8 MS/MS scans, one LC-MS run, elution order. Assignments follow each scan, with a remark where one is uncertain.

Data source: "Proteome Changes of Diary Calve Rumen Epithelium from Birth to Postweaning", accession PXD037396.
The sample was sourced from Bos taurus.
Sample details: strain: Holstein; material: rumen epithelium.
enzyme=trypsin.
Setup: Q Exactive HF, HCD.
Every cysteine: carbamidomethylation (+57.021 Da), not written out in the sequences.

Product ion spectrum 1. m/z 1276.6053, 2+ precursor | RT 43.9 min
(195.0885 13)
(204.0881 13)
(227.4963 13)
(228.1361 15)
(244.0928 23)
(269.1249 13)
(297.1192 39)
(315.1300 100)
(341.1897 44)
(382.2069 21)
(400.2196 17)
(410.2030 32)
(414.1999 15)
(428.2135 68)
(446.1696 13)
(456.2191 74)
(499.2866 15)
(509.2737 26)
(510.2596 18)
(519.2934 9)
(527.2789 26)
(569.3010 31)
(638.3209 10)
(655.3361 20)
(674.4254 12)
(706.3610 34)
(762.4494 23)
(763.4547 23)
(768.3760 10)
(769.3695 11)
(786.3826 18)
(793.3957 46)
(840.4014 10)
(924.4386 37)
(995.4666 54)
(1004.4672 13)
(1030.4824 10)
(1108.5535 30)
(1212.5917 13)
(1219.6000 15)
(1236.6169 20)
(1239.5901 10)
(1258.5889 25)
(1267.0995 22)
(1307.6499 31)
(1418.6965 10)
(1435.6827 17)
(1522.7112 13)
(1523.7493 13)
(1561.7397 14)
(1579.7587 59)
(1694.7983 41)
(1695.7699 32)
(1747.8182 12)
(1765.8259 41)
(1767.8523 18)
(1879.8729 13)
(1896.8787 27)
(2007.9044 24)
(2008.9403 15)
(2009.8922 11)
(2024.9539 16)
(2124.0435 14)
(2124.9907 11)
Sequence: ENALVQMADGSQAQLAMSHLN(deam)GHK with an M+1 precursor, probable, 90%
Elemental formula: C105H171N33O37S2
Explained intensity: 79%
Peak labels:
(195.0885 13) int. GH
(204.0881 13) unknown
(227.4963 13) unknown
(228.1361 15) int. VQ
(244.0928 23) b2
(269.1249 13) unknown
(297.1192 39) b3-H2O
(315.1300 100) b3
(341.1897 44) y3
(382.2069 21) unknown
(400.2196 17) a4
(410.2030 32) b4-H2O
(414.1999 15) unknown
(428.2135 68) b4
(446.1696 13) int. QMAD
(456.2191 74) y4
(499.2866 15) a5
(509.2737 26) b5-H2O
(510.2596 18) b5-NH3
(519.2934 9) unknown
(527.2789 26) b5
(569.3010 31) y5
(638.3209 10) b6-NH3
(655.3361 20) b6
(674.4254 12) unknown
(706.3610 34) y6
(762.4494 23) unknown
(763.4547 23) unknown
(768.3760 10) b7-H2O
(769.3695 11) b7-NH3
(786.3826 18) b7
(793.3957 46) y7
(840.4014 10) b8-NH3
(924.4386 37) y8
(995.4666 54) y9
(1004.4672 13) y19-NH3²⁺
(1030.4824 10) unknown
(1108.5535 30) y10
(1212.5917 13) unknown
(1219.6000 15) y11-NH3
(1236.6169 20) y11
(1239.5901 10) unknown
(1258.5889 25) unknown
(1267.0995 22) prec-H2O²⁺
(1307.6499 31) y12
(1418.6965 10) y13-NH3
(1435.6827 17) y13
(1522.7112 13) unknown
(1523.7493 13) unknown
(1561.7397 14) y15-H2O
(1579.7587 59) y15
(1694.7983 41) y16
(1695.7699 32) unknown
(1747.8182 12) y17-H2O
(1765.8259 41) y17
(1767.8523 18) unknown
(1879.8729 13) y18-NH3
(1896.8787 27) y18
(2007.9044 24) y19-NH3
(2008.9403 15) unknown
(2009.8922 11) unknown
(2024.9539 16) y19
(2124.0435 14) unknown
(2124.9907 11) unknown

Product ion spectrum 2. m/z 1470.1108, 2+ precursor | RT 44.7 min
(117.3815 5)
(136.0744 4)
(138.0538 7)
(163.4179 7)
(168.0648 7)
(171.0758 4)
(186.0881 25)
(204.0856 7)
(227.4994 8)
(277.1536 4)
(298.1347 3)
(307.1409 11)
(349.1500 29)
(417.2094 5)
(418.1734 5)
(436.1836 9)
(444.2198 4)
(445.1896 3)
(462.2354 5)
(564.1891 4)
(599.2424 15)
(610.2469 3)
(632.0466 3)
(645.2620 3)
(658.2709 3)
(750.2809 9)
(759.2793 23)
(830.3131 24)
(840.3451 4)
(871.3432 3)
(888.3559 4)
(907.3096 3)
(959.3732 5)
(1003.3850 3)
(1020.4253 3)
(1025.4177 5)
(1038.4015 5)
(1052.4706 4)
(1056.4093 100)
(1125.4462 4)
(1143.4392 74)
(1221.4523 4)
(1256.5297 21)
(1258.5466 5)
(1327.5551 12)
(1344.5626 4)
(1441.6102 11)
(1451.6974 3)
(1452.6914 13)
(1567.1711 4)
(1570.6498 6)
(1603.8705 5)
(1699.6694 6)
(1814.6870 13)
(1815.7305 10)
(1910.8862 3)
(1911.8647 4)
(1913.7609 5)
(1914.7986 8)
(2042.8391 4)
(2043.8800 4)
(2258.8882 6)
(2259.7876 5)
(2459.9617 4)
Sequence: GQYLSMDTEVDEENALSPEACYECK with an M+1 precursor, secure, 99%
Elemental formula: C121H184N30O49S3
Explained intensity: 72%
Peak labels:
(117.3815 5) unknown
(136.0744 4) immonium Y
(138.0538 7) unknown
(163.4179 7) unknown
(168.0648 7) unknown
(171.0758 4) unknown
(186.0881 25) b2
(204.0856 7) unknown
(227.4994 8) unknown
(277.1536 4) int. YL
(298.1347 3) unknown
(307.1409 11) y2
(349.1500 29) b3
(417.2094 5) unknown
(418.1734 5) y3-H2O
(436.1836 9) y3
(444.2198 4) b4-H2O
(445.1896 3) int. DTEV
(462.2354 5) b4
(564.1891 4) unknown
(599.2424 15) y4
(610.2469 3) unknown
(632.0466 3) unknown
(645.2620 3) unknown
(658.2709 3) unknown
(750.2809 9) unknown
(759.2793 23) y5
(830.3131 24) y6
(840.3451 4) unknown
(871.3432 3) unknown
(888.3559 4) unknown
(907.3096 3) unknown
(959.3732 5) y7
(1003.3850 3) unknown
(1020.4253 3) unknown
(1025.4177 5) b9
(1038.4015 5) y8-H2O
(1052.4706 4) unknown
(1056.4093 100) y8
(1125.4462 4) y9-H2O
(1143.4392 74) y9
(1221.4523 4) unknown
(1256.5297 21) y10
(1258.5466 5) unknown
(1327.5551 12) y11
(1344.5626 4) unknown
(1441.6102 11) y12
(1451.6974 3) unknown
(1452.6914 13) unknown
(1567.1711 4) unknown
(1570.6498 6) y13
(1603.8705 5) unknown
(1699.6694 6) y14
(1814.6870 13) y15
(1815.7305 10) unknown
(1910.8862 3) unknown
(1911.8647 4) unknown
(1913.7609 5) y16
(1914.7986 8) unknown
(2042.8391 4) y17
(2043.8800 4) unknown
(2258.8882 6) y19
(2259.7876 5) unknown
(2459.9617 4) y21-NH3

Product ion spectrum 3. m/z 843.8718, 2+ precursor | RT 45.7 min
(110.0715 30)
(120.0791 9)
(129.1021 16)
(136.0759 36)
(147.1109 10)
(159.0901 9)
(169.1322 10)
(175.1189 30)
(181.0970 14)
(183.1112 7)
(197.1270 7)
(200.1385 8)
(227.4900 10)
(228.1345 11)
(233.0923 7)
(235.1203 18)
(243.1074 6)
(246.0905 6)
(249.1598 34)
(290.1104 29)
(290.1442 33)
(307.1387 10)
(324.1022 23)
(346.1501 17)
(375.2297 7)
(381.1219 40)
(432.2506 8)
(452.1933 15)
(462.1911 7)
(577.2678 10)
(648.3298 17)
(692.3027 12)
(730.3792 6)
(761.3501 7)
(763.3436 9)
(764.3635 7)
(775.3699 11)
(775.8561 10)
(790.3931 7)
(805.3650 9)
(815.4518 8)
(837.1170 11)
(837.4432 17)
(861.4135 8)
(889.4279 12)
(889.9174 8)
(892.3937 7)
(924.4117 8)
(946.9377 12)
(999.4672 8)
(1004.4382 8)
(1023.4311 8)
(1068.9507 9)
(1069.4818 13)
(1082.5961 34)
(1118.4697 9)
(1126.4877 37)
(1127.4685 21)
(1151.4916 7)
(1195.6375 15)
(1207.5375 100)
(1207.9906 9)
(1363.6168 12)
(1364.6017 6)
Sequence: YCGVPGEYWLGN(deam)DR, probable, 90%
Elemental formula: C75H103N19O24S
Explained intensity: 32%
Peak labels:
(110.0715 30) unknown
(120.0791 9) unknown
(129.1021 16) unknown
(136.0759 36) immonium Y
(147.1109 10) unknown
(159.0901 9) immonium W
(169.1322 10) unknown
(175.1189 30) y1
(181.0970 14) unknown
(183.1112 7) unknown
(197.1270 7) unknown
(200.1385 8) unknown
(227.4900 10) unknown
(228.1345 11) unknown
(233.0923 7) unknown
(235.1203 18) unknown
(243.1074 6) unknown
(246.0905 6) unknown
(249.1598 34) unknown
(290.1104 29) unknown
(290.1442 33) y2
(307.1387 10) unknown
(324.1022 23) b2
(346.1501 17) unknown
(375.2297 7) unknown
(381.1219 40) b3
(432.2506 8) unknown
(452.1933 15) unknown
(462.1911 7) y4
(577.2678 10) unknown
(648.3298 17) unknown
(692.3027 12) unknown
(730.3792 6) unknown
(761.3501 7) y6
(763.3436 9) unknown
(764.3635 7) unknown
(775.3699 11) unknown
(775.8561 10) unknown
(790.3931 7) unknown
(805.3650 9) unknown
(815.4518 8) unknown
(837.1170 11) unknown
(837.4432 17) unknown
(861.4135 8) unknown
(889.4279 12) unknown
(889.9174 8) unknown
(892.3937 7) unknown
(924.4117 8) y7
(946.9377 12) unknown
(999.4672 8) unknown
(1004.4382 8) unknown
(1023.4311 8) unknown
(1068.9507 9) unknown
(1069.4818 13) unknown
(1082.5961 34) unknown
(1118.4697 9) unknown
(1126.4877 37) unknown
(1127.4685 21) unknown
(1151.4916 7) unknown
(1195.6375 15) unknown
(1207.5375 100) y10
(1207.9906 9) unknown
(1363.6168 12) y12
(1364.6017 6) unknown

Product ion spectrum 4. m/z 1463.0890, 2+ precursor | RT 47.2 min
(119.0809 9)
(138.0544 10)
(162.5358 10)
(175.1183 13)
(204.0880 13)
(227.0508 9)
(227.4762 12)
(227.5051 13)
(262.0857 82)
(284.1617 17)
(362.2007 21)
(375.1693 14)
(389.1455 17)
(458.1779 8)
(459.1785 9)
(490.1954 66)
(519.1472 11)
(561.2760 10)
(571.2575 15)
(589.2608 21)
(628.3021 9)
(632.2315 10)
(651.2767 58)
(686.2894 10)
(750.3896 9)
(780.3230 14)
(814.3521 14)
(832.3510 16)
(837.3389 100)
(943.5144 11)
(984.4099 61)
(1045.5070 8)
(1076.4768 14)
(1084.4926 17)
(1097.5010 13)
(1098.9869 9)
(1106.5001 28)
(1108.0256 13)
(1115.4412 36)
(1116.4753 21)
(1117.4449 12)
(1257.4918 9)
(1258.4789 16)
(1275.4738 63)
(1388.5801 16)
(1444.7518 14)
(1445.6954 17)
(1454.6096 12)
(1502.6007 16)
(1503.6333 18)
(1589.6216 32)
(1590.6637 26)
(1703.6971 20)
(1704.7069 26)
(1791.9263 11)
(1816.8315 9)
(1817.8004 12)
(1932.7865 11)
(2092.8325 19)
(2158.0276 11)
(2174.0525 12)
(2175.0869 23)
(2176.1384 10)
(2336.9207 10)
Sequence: TCIDVNECDLNSNICMFGECENTK with an M+2 precursor, probable, 90% or TCIDVNECDLN(deam)SNICMFGECENTK with an M+1 precursor, outside chance, 10%
The extra dalton could be deamidation or an isotope peak.
Elemental formula: C115H183N33O46S5
Explained intensity: 58%
Peak labels (best match):
(119.0809 9) unknown
(138.0544 10) unknown
(162.5358 10) unknown
(175.1183 13) unknown
(204.0880 13) unknown
(227.0508 9) unknown
(227.4762 12) unknown
(227.5051 13) unknown
(262.0857 82) b2
(284.1617 17) unknown
(362.2007 21) y3
(375.1693 14) b3
(389.1455 17) int. CID
(458.1779 8) unknown
(459.1785 9) unknown
(490.1954 66) b4
(519.1472 11) int. NECD
(561.2760 10) unknown
(571.2575 15) b5-H2O
(589.2608 21) b5
(628.3021 9) unknown
(632.2315 10) unknown
(651.2767 58) y5
(686.2894 10) b6-NH3
(750.3896 9) unknown
(780.3230 14) y6
(814.3521 14) b7-H2O
(832.3510 16) b7
(837.3389 100) y7
(943.5144 11) unknown
(984.4099 61) y8
(1045.5070 8) unknown
(1076.4768 14) unknown
(1084.4926 17) unknown
(1097.5010 13) unknown
(1098.9869 9) unknown
(1106.5001 28) unknown
(1108.0256 13) unknown
(1115.4412 36) y9
(1116.4753 21) unknown
(1117.4449 12) unknown
(1257.4918 9) y10-H2O
(1258.4789 16) unknown
(1275.4738 63) y10
(1388.5801 16) y11
(1444.7518 14) unknown
(1445.6954 17) unknown
(1454.6096 12) unknown
(1502.6007 16) y12
(1503.6333 18) unknown
(1589.6216 32) y13
(1590.6637 26) unknown
(1703.6971 20) y14
(1704.7069 26) y14 iso1
(1791.9263 11) unknown
(1816.8315 9) unknown
(1817.8004 12) unknown
(1932.7865 11) unknown
(2092.8325 19) unknown
(2158.0276 11) unknown
(2174.0525 12) unknown
(2175.0869 23) unknown
(2176.1384 10) unknown
(2336.9207 10) unknown

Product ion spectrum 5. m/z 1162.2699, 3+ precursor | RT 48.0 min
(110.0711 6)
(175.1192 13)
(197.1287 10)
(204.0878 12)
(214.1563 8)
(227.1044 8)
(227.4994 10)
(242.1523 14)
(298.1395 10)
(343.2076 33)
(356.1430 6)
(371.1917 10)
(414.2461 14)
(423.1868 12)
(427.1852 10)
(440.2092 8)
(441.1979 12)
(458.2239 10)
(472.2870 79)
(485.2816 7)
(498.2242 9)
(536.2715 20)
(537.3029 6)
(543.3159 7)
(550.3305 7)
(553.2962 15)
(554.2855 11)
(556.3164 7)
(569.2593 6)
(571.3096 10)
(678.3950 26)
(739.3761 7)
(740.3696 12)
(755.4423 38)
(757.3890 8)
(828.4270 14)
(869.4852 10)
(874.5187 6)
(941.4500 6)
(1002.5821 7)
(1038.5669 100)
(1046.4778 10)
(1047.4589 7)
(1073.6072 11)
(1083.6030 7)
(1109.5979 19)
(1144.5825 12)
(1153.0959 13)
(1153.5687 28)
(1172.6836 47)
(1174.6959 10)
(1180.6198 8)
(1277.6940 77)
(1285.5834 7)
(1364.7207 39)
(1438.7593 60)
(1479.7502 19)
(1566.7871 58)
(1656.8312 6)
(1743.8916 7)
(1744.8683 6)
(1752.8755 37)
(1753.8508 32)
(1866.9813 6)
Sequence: TIHVVQPVQAVPEAEAASSMPEETLNPSVPSIR with an M+1 precursor, probable, 90%
Elemental formula: C151H247N41O51S
Explained intensity: 40%
Peak labels:
(110.0711 6) immonium H
(175.1192 13) y1
(197.1287 10) b2-H2O
(204.0878 12) unknown
(214.1563 8) unknown
(227.1044 8) unknown
(227.4994 10) unknown
(242.1523 14) unknown
(298.1395 10) int. PEA
(343.2076 33) unknown
(356.1430 6) int. PEE
(371.1917 10) int. SVPS
(414.2461 14) unknown
(423.1868 12) unknown
(427.1852 10) int. PEAE
(440.2092 8) unknown
(441.1979 12) unknown
(458.2239 10) int. ETLN
(472.2870 79) y4
(485.2816 7) unknown
(498.2242 9) int. PEAEA
(536.2715 20) unknown
(537.3029 6) b10²⁺
(543.3159 7) unknown
(550.3305 7) b5
(553.2962 15) unknown
(554.2855 11) unknown
(556.3164 7) unknown
(569.2593 6) int. PEAEAA
(571.3096 10) unknown
(678.3950 26) b6
(739.3761 7) unknown
(740.3696 12) unknown
(755.4423 38) y7
(757.3890 8) unknown
(828.4270 14) unknown
(869.4852 10) y8
(874.5187 6) b8
(941.4500 6) unknown
(1002.5821 7) b9
(1038.5669 100) unknown
(1046.4778 10) unknown
(1047.4589 7) unknown
(1073.6072 11) b10
(1083.6030 7) y10
(1109.5979 19) unknown
(1144.5825 12) unknown
(1153.0959 13) unknown
(1153.5687 28) unknown
(1172.6836 47) b11
(1174.6959 10) unknown
(1180.6198 8) unknown
(1277.6940 77) unknown
(1285.5834 7) unknown
(1364.7207 39) unknown
(1438.7593 60) y13
(1479.7502 19) unknown
(1566.7871 58) y30²⁺
(1656.8312 6) y15
(1743.8916 7) y16
(1744.8683 6) unknown
(1752.8755 37) unknown
(1753.8508 32) unknown
(1866.9813 6) unknown

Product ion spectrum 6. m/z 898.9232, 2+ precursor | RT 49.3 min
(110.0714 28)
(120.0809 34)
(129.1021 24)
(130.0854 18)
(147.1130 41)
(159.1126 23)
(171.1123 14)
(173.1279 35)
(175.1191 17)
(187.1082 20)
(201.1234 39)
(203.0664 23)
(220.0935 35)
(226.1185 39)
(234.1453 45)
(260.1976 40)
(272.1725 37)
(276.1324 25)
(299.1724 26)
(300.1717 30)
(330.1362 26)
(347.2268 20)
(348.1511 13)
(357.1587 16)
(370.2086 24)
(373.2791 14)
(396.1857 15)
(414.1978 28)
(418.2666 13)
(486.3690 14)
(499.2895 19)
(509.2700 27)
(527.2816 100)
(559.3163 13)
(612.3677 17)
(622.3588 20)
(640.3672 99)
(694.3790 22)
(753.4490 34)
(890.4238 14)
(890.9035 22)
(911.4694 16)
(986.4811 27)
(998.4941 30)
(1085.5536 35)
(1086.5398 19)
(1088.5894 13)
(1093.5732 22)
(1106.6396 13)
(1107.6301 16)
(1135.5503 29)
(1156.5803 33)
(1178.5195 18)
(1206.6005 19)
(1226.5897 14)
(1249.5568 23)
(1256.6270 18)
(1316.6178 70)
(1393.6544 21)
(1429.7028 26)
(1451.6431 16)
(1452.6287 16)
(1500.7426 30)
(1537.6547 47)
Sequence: no reliable match

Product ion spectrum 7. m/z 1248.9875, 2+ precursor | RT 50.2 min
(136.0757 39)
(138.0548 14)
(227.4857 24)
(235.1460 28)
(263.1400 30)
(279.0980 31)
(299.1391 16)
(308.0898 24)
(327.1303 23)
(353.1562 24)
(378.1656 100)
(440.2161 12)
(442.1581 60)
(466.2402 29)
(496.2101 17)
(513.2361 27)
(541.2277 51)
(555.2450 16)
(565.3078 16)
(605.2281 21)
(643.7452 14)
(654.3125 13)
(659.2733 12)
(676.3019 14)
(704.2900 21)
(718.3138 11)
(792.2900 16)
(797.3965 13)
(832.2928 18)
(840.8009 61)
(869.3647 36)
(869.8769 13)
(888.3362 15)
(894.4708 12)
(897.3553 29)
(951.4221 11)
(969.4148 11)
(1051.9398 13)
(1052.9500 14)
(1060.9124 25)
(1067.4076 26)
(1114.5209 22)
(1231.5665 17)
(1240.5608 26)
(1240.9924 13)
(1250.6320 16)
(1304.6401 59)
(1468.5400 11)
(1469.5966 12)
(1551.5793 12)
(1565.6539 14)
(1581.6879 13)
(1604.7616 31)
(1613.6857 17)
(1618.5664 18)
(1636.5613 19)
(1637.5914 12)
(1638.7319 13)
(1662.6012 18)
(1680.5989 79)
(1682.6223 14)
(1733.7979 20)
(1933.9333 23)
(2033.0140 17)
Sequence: VYDYYLPDEQATIQYSDSCE and a calcium ion in place of two protons (+37.947 Da), position not fixed by the fragments, uncertain, 40%
Peak labels:
(136.0757 39) immonium Y
(138.0548 14) unknown
(227.4857 24) unknown
(235.1460 28) a2
(263.1400 30) b2
(279.0980 31) unknown
(299.1391 16) unknown
(308.0898 24) y2
(327.1303 23) unknown
(353.1562 24) unknown
(378.1656 100) b3
(440.2161 12) int. YYL
(442.1581 60) int. YDY
(466.2402 29) unknown
(496.2101 17) unknown
(513.2361 27) a4
(541.2277 51) b4
(555.2450 16) int. DYYL
(565.3078 16) unknown
(605.2281 21) int. YDYY
(643.7452 14) unknown
(654.3125 13) unknown
(659.2733 12) unknown
(676.3019 14) a5
(704.2900 21) b5
(718.3138 11) unknown
(792.2900 16) unknown
(797.3965 13) unknown
(832.2928 18) unknown
(840.8009 61) unknown
(869.3647 36) unknown
(869.8769 13) unknown
(888.3362 15) unknown
(894.4708 12) unknown
(897.3553 29) unknown
(951.4221 11) unknown
(969.4148 11) unknown
(1051.9398 13) unknown
(1052.9500 14) unknown
(1060.9124 25) unknown
(1067.4076 26) unknown
(1114.5209 22) unknown
(1231.5665 17) unknown
(1240.5608 26) unknown
(1240.9924 13) unknown
(1250.6320 16) unknown
(1304.6401 59) unknown
(1468.5400 11) y12
(1469.5966 12) unknown
(1551.5793 12) unknown
(1565.6539 14) unknown
(1581.6879 13) unknown
(1604.7616 31) unknown
(1613.6857 17) unknown
(1618.5664 18) unknown
(1636.5613 19) unknown
(1637.5914 12) unknown
(1638.7319 13) unknown
(1662.6012 18) y14-H2O
(1680.5989 79) y14
(1682.6223 14) unknown
(1733.7979 20) unknown
(1933.9333 23) unknown
(2033.0140 17) unknown

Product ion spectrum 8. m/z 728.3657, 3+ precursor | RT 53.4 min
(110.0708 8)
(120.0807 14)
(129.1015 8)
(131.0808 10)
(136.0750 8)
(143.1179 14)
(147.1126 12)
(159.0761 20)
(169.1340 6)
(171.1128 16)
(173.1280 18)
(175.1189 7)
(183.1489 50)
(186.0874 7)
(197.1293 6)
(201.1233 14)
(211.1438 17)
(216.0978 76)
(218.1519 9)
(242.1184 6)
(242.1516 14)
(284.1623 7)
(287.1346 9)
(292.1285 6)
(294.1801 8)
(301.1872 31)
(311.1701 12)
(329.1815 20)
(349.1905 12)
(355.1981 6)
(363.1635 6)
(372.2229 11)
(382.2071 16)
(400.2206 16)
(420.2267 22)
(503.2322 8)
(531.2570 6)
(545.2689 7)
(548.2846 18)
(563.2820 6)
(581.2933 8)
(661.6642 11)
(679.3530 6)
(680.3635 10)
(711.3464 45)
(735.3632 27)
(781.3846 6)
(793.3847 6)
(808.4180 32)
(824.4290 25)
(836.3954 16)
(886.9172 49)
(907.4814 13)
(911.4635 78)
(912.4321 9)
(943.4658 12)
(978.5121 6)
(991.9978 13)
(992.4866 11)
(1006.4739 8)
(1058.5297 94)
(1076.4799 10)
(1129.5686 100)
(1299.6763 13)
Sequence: LSPITSDPTEAAAVGAVEASFK with a sodium ion in place of a proton (+21.982 Da); the site is not settled, probable, 90%
Peak labels:
(110.0708 8) unknown
(120.0807 14) immonium F
(129.1015 8) y1-H2O
(131.0808 10) unknown
(136.0750 8) unknown
(143.1179 14) unknown
(147.1126 12) y1
(159.0761 20) unknown
(169.1340 6) unknown
(171.1128 16) unknown
(173.1280 18) a2
(175.1189 7) unknown
(183.1489 50) unknown
(186.0874 7) unknown
(197.1293 6) unknown
(201.1233 14) b2
(211.1438 17) unknown
(216.0978 76) unknown
(218.1519 9) unknown
(242.1184 6) unknown
(242.1516 14) int. AAV
(284.1623 7) unknown
(287.1346 9) unknown
(292.1285 6) unknown
(294.1801 8) y2
(301.1872 31) unknown
(311.1701 12) unknown
(329.1815 20) unknown
(349.1905 12) unknown
(355.1981 6) unknown
(363.1635 6) unknown
(372.2229 11) unknown
(382.2071 16) unknown
(400.2206 16) unknown
(420.2267 22) unknown
(503.2322 8) unknown
(531.2570 6) unknown
(545.2689 7) unknown
(548.2846 18) unknown
(563.2820 6) y5-H2O
(581.2933 8) y5
(661.6642 11) y20³⁺
(679.3530 6) unknown
(680.3635 10) y6
(711.3464 45) unknown
(735.3632 27) y15²⁺
(781.3846 6) unknown
(793.3847 6) unknown
(808.4180 32) y8
(824.4290 25) unknown
(836.3954 16) y17²⁺
(886.9172 49) y18²⁺
(907.4814 13) y9
(911.4635 78) unknown
(912.4321 9) unknown
(943.4658 12) y19²⁺
(978.5121 6) y10
(991.9978 13) y20²⁺
(992.4866 11) unknown
(1006.4739 8) unknown
(1058.5297 94) unknown
(1076.4799 10) unknown
(1129.5686 100) unknown
(1299.6763 13) unknown